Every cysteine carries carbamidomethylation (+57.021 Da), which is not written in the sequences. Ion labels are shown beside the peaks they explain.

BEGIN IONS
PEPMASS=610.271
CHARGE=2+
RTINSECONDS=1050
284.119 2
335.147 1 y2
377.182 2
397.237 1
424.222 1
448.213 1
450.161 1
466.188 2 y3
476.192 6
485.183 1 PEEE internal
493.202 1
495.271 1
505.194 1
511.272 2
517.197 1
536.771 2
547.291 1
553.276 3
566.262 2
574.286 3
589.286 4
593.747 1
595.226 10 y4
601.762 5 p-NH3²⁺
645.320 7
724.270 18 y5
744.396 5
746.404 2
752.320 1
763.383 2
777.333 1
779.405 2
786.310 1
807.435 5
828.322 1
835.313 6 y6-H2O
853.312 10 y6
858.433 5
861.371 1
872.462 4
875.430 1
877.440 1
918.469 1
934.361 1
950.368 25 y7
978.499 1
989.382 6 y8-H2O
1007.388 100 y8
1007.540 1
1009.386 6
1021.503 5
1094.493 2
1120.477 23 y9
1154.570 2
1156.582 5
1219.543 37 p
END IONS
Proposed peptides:
1) VLGPEEEMCR | 99%
Modifications: only the fixed ones; Calculated mass: 1218.5373 Da; Share of listed intensity explained: 71%; Backbone bonds with an ion: 8 of 9; From protein: Response regulatory domain-containing protein (PDIGIT_LOCUS14345, A0A9W4XZ28); Residues: 319-328; Observed mass: 1218.527 Da; Order taken from the database: C9-R10

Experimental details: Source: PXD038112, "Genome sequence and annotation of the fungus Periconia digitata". The sample was prepared from Periconia digitata. Recorded for this sample: strain: Y3 (CNCM I-4278); material: mycelium. The digesting enzyme was trypsin. MS/MS acquired on timsTOF Pro.